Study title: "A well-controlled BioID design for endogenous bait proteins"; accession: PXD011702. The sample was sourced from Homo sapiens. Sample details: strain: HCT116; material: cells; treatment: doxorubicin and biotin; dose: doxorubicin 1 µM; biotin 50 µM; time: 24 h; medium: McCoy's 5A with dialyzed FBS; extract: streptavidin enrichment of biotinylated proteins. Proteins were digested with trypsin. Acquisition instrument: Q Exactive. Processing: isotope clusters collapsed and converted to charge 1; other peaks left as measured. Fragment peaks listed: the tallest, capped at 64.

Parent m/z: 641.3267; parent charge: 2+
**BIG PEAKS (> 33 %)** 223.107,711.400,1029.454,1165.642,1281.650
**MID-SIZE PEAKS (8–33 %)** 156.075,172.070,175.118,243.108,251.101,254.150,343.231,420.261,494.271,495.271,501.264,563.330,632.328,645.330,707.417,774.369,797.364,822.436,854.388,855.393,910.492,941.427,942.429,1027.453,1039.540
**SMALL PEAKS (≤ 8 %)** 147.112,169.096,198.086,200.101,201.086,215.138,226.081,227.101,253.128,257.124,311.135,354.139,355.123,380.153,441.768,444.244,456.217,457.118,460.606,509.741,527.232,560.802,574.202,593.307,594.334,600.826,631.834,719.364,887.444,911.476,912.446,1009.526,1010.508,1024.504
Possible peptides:
1. GNAEAQPLGPEAK (99%)
Modifications: none
Chemical formula: C54H88N16O20
Matched intensity: 26%
Bonds covered: 7 of 12
Taxon: Homo sapiens
Precursor neutral mass: 1280.639 Da
Residues whose order the peaks leave open: G1-N2, A5-Q6, P7-L8, P10-A12
Assigned peaks: y1+ 147.112, b2+ 172.070, b3-NH3+ 226.081, b3+ 243.108, b4-H2O+ 354.139, b4-NH3+ 355.123, y4+ 444.244, y5+ 501.264, y7+ 711.400, y8-NH3+ 822.436, y9+ 910.492, y10+ 1039.540